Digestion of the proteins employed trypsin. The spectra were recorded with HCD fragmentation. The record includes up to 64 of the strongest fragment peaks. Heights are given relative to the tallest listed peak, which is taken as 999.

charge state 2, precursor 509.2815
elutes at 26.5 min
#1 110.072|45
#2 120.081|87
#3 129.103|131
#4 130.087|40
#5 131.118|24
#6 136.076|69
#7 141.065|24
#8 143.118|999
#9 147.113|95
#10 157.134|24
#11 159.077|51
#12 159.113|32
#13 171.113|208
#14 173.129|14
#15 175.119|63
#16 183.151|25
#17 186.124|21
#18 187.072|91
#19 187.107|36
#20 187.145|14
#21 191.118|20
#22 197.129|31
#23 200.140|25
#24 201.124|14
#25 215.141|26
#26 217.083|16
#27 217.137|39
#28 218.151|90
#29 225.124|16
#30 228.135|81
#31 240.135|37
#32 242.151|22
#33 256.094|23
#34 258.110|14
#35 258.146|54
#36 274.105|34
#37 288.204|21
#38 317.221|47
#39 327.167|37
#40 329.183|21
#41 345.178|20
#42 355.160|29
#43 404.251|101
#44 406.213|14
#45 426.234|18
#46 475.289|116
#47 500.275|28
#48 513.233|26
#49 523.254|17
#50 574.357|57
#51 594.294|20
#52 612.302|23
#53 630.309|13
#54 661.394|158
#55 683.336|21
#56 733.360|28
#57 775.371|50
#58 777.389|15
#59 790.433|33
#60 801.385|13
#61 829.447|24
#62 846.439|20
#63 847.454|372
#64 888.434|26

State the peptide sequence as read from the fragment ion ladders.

Precursor m/z 509.2815, charge 2+, neutral mass 1016.548 Da.

y ions read from the C-terminal end; the starting point is water plus a proton (19.018):
y1 147.113: +128.095 = K
y2 218.151: +71.038 = A
y3 317.221: +99.070 = V
y4 404.251: +87.030 = S
y5 475.289: +71.038 = A
y6 574.357: +99.068 = V
y7 661.394: +87.037 = S
y8 790.433: +129.039 = E
y9 847.454: +57.021 = G
From the final y ion to the full peptide (MH+): 170.10 = possibly A + V, or G + L/I (order not shown)

b series, read from the N-terminus, beginning at a proton (1.007):
b2 171.113: +170.106 = possibly A + V, or G + L/I (order not shown)
b3 228.135: +57.022 = G

These singly charged ions give only part of the sequence: [gap 170.106]GESVASVAK.

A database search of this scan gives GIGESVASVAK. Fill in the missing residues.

GI accounts for the 170.106 gap (calc. 170.106).
The peptide's calculated mass is 1016.550 Da.

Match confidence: confident
Marked peaks: y1-H2O 129.103; y1-NH3 130.087; AS-H2O internal 141.065; a2 143.118; y1 147.113; AS internal 159.077; SV-CO internal 159.113; b2 171.113; GE internal 187.072; SV internal 187.107; a3 200.140; y2-NH3 201.124; ES internal 217.083; y2 218.151; b3 228.135; SVA-H2O internal 240.135; GES-H2O internal 256.094; SVA internal 258.146; GES internal 274.105; y3 317.221; ASVA internal 329.183; SVAS internal 345.178; y4 404.251; y5 475.289; precursor-H2O²⁺ 500.275; y6 574.357; y7 661.394; b8-H2O 683.336; y8 790.433; y9-H2O 829.447; y9 847.454